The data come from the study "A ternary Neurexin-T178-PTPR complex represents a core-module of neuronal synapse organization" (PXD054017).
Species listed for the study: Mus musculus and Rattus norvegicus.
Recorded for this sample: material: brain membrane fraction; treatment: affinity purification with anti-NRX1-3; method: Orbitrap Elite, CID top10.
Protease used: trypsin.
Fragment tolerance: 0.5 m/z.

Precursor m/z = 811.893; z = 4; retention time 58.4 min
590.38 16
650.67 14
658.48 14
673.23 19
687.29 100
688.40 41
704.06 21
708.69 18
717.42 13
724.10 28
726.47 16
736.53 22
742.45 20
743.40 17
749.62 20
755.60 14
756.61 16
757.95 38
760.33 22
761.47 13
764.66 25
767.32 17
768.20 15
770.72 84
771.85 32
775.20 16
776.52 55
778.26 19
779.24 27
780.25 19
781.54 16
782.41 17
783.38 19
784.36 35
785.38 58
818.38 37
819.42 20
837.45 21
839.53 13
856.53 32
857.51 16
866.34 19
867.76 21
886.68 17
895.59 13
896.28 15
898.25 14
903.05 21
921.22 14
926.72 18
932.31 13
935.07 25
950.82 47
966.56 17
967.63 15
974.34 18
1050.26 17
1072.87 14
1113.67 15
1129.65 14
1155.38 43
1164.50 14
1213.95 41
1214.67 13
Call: AADGPGDRFIIGESQAGEQPTQTVMPGQVMR with an M+1 precursor
Estimated confidence: 25%
Other possibilities: AADGPGDRFIIGESQAGEQ(+0.98)PTQTVMPGQVMR (prob. 5%); none of these (prob. 70%)
Measured neutral mass: 3243.543 Da (M+1 peak)
Labelled peaks, assuming the first: y5 590.38; y6 687.29; y6 13C 688.40; b15^2+ 757.95; y7 818.38; y7 13C 819.42; b18^2+ 886.68; b19^2+ 950.82; b11 or b22^2+ 1113.67; b24^2+ 1213.95